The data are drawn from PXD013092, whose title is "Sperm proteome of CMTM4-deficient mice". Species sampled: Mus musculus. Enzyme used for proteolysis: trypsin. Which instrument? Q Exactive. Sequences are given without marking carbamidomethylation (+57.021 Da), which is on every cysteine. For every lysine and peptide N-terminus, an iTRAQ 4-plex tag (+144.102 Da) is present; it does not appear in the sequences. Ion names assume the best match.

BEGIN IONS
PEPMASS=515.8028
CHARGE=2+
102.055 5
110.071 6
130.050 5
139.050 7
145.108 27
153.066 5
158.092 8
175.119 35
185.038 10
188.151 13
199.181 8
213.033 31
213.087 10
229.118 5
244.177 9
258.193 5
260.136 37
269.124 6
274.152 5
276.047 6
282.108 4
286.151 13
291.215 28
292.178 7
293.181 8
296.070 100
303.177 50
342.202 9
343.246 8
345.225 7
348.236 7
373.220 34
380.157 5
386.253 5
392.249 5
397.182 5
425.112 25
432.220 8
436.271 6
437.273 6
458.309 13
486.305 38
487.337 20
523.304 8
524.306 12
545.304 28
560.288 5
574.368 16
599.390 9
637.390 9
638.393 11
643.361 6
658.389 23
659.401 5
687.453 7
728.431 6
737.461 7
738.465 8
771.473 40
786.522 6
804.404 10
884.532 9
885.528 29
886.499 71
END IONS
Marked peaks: 175.12 -> y1 +R, 303.18 -> y2 +Q, 432.22 -> y3 +E, 545.30 -> y4 +I, 658.39 -> y5 +I, 771.47 -> y6 +L, 260.14 -> b1 +D, 373.22 -> b2 +L, 486.31 -> b3 +I, 599.39 -> b4 +I, 728.43 -> b5 +E, 158.09 -> y1-NH3, 286.15 -> y2-NH3, 345.23 -> a2, 458.31 -> a3, 102.06 -> immonium E, 145.11 -> cleaved tag
Hits:
1. DLIIEQR, very high
PTMs: only the fixed ones
Molecular formula: C42[13C]3H79N12[15N]O14
Theoretical neutral mass: 1029.5940 Da
Precursor error: -2.9 ppm
Intensity explained: 39%
Cleavages seen: 6 of 6
From protein: Vigilin (Hdlbp, Q8VDJ3)
Location: 511-517
Measured neutral mass: 1029.591 Da
Order not shown by the fragments: none